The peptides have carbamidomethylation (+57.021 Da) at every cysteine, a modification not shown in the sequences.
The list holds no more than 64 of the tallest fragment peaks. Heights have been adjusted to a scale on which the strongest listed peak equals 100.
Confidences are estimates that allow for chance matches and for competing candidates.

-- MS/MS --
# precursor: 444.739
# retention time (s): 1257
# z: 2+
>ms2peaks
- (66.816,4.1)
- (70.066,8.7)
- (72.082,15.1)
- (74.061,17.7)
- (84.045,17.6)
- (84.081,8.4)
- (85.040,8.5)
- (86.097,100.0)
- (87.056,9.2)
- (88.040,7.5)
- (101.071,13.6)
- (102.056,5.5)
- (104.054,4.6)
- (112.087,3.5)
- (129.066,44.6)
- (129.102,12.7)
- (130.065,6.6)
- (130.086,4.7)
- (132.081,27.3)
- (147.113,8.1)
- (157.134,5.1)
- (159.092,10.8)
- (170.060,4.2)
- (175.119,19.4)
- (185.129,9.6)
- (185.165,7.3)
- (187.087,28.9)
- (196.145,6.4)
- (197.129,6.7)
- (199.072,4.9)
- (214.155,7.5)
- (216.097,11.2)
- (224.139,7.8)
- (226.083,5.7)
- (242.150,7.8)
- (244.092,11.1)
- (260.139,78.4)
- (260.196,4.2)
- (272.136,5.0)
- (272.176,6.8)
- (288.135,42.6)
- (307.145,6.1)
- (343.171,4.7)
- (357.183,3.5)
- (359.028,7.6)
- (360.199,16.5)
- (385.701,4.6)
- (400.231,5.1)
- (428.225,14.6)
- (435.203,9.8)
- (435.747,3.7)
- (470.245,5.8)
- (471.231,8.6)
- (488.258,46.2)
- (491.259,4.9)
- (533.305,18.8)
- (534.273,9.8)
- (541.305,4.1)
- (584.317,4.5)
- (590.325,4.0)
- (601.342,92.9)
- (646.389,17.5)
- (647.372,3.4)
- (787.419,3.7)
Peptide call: TWIQANR
Estimated confidence: 99%
Elemental formula: C39H61N13O11 | Theoretical neutral mass: 887.4613 Da | Matched intensity: 57% | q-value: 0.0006 | Neutral mass: 887.463 Da | Order not fixed by the main ion series: A5-N6
Explained peaks:
175.119,y1
360.199,y3
488.258,y4
601.342,y5
787.419,y6
288.135,b2
272.136,y2-NH3
343.171,y3-NH3
470.245,y4-H2O
471.231,y4-NH3
584.317,y5-NH3
385.701,y6-NH3++
74.061,a1
260.139,a2
214.155,internal IQ-CO
242.150,internal IQ
84.045,Q-NH3 immonium
86.097,L/I immonium
87.056,N immonium
101.071,Q immonium
112.087,R-NH3 immonium
159.092,W immonium

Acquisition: The digestion used trypsin. Method used for fragmentation: HCD.